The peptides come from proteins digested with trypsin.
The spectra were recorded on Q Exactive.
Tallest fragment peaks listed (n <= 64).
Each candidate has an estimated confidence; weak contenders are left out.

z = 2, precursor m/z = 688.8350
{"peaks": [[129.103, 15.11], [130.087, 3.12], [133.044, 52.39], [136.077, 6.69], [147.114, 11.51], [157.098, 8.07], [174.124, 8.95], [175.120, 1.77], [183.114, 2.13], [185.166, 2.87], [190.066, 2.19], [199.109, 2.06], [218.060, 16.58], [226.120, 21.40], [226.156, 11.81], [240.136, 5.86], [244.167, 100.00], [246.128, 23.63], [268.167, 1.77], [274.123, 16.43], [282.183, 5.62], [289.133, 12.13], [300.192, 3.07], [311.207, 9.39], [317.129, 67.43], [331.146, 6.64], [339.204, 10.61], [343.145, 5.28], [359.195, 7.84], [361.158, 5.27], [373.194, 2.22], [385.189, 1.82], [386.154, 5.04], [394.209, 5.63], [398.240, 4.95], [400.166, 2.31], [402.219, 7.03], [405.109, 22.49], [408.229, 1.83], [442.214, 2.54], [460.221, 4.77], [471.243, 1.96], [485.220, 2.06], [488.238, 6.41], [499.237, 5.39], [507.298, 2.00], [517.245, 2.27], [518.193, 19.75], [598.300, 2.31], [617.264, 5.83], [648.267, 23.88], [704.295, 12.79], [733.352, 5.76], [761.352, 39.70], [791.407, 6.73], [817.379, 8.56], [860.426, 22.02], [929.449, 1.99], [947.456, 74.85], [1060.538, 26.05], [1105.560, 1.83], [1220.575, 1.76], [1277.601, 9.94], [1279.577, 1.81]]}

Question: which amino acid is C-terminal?
Lysine, i.e. K.

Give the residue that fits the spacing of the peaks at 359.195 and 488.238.
With a residue mass of 129.043, glutamate (E) matches the gap of 129.043.

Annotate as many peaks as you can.
244.167 (y2), 947.456 (y8), 317.129 (b3), 133.044 (C(cam) immonium), 761.352 (y6), 1060.538 (y9), 648.267 (y5), 246.128 (C[Carbamidomethyl]L-CO internal), 405.109 (C[Carbamidomethyl]ED internal), 860.426 (y7), 518.193 (LC[Carbamidomethyl]ED internal), 218.060 (GC[Carbamidomethyl] internal), 274.123 (C[Carbamidomethyl]L internal), 129.103 (a2), 289.133 (a3), 226.156 (y2-H2O), 147.114 (y1), 1277.601 (y11), 157.098 (b2), 359.195 (y3), 331.146 (GC[Carbamidomethyl]L internal), 488.238 (y4), 282.183 (LSV-H2O internal), 499.237 (b5-H2O), 343.145 (C[Carbamidomethyl]LS-H2O internal), 361.158 (C[Carbamidomethyl]LS internal), 130.087 (y1-NH3), 300.192 (LSV internal), 598.300 (b6-H2O), 517.245 (b5), 373.194 (VLC[Carbamidomethyl] internal), 190.066 (GC[Carbamidomethyl]-CO internal), 929.449 (y8-H2O), 1220.575 (y10)

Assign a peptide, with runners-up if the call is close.
VGC[Carbamidomethyl]LSVLC[Carbamidomethyl]EDPK
ID confidence: 99%

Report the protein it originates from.
Aspartate aminotransferase, mitochondrial (ASP1, P46643), residues 286 to 297 (shared; other genes: 3).

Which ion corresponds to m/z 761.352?
Peak m/z 761.352 -> y6: the last 6 residues (LCEDPK), charge 1+.

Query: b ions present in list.
b2, b3 and b5.

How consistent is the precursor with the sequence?
The calculated m/z is 688.8311, so the error is +5.7 ppm.